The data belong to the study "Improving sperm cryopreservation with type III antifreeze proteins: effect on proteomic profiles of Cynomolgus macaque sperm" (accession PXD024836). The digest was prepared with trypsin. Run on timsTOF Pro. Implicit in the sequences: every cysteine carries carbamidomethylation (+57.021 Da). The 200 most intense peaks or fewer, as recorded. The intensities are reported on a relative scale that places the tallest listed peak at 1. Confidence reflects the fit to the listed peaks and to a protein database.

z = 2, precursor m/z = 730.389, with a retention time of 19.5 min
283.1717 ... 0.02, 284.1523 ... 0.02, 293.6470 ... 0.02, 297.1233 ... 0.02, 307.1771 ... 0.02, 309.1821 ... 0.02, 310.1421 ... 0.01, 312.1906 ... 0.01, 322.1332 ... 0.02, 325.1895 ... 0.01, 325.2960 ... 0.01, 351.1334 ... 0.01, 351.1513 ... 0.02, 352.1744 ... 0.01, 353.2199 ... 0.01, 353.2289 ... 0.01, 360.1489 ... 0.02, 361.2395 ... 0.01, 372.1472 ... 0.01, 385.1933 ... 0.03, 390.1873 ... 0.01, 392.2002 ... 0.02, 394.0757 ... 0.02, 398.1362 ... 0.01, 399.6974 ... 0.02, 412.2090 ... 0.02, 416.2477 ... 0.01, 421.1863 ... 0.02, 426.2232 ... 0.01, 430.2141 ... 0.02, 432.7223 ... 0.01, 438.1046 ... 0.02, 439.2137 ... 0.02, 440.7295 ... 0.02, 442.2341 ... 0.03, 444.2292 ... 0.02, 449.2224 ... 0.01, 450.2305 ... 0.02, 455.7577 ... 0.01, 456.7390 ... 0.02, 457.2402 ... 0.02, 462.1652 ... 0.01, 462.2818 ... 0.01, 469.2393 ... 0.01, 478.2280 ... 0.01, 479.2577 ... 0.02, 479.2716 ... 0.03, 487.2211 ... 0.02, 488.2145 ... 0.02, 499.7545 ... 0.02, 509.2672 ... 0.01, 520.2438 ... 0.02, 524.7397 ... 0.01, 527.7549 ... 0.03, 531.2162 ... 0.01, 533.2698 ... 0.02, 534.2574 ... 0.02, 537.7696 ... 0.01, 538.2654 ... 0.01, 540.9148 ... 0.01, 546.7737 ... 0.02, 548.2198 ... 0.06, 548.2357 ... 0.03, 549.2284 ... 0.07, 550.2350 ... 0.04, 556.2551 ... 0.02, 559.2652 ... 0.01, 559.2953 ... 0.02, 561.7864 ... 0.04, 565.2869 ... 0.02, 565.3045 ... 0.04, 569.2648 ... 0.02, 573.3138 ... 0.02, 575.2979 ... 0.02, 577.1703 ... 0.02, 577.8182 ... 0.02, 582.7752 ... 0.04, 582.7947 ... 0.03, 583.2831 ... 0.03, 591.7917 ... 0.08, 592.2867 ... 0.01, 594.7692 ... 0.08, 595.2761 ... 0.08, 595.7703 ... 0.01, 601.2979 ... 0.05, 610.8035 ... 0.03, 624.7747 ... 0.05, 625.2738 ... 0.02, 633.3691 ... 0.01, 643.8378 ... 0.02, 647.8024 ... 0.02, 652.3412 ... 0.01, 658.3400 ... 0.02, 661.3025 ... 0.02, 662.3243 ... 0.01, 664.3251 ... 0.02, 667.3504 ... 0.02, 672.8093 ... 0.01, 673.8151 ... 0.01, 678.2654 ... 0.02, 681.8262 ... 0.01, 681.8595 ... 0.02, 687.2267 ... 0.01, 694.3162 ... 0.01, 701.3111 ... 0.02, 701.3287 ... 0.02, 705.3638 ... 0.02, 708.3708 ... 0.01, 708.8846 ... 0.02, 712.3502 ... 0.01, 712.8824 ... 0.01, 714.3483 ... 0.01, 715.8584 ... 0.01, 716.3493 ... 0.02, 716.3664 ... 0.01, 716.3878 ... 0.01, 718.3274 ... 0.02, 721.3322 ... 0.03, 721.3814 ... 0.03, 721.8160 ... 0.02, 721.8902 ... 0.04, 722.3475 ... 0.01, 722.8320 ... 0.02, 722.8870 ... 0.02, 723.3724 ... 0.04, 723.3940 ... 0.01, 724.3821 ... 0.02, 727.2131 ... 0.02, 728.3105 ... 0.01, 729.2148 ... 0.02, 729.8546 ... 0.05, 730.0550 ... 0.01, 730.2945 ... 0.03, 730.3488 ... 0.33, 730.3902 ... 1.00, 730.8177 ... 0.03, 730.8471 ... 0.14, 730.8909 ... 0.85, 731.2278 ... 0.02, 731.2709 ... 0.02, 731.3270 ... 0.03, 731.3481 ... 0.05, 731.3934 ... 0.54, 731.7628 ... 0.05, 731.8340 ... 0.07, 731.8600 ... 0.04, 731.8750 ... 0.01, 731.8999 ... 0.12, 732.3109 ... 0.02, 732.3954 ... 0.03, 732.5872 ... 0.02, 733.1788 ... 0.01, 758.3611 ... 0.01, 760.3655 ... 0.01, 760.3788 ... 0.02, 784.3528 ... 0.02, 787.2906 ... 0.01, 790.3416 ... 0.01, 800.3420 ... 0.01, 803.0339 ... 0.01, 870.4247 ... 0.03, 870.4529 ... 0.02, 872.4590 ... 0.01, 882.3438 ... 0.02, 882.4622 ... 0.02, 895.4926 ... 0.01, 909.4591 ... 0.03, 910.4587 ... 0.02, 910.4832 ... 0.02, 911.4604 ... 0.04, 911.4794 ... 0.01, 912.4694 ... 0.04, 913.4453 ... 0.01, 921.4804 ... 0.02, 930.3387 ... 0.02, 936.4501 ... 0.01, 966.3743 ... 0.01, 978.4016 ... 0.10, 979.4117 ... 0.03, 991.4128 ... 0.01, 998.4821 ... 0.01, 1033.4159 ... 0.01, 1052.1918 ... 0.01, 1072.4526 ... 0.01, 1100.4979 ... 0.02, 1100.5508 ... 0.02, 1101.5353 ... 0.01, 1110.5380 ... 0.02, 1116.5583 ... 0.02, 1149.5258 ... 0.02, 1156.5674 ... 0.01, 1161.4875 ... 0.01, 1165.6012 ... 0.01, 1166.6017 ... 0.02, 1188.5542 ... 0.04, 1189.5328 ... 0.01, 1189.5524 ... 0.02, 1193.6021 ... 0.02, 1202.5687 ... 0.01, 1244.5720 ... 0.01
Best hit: VPRPDTGFQTTIK (0.85)
PTMs: none
Molecular formula: C65H106N18O20
Cleavages seen: 6 of 12
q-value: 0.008
Precursor neutral mass: 1458.763 Da
Residues whose order the peaks leave open: V1-R3, P4-D5, T6-G7, T11-K13
Marked peaks: 353.23 [b3], 361.24 [y3], 499.75 [b9++], 565.30 [b5], 573.31 [y5-NH3], 591.79 [b11-H2O++], 705.36 [b7-H2O], 721.38 [parent-H2O++], 721.89 [parent-NH3++], 723.37 [b7], 724.38 [b7 isotope], 870.45 [b8], 895.49 [y8]